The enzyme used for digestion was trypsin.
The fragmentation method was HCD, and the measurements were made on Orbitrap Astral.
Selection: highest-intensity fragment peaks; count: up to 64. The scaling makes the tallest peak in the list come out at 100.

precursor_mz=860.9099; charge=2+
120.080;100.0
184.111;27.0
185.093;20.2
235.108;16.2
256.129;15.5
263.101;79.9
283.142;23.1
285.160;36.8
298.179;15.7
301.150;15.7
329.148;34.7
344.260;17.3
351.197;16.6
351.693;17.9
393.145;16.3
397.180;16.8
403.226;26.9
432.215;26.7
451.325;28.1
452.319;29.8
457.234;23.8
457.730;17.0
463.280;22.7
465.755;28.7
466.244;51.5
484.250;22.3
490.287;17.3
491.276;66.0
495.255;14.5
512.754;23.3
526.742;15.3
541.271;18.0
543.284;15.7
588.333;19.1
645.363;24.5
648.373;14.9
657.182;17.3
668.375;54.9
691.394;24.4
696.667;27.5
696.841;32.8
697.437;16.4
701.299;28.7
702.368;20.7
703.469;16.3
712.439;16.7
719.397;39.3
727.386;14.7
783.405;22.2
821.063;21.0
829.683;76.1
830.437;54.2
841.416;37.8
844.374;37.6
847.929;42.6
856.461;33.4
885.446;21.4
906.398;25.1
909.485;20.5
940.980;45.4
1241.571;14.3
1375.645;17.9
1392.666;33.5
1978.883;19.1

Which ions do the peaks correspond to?
329.148 = y2, 491.276 = b2, 588.333 = b3, 645.363 = b4, 702.368 = b5, 830.437 = b6, 1392.666 = b11, 1375.645 = b11-NH3, 463.280 = a2, 301.150 = internal TQA, 120.080 = immonium F

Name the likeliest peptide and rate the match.
[TMTpro]-GEPGGQTQAFDFY - very high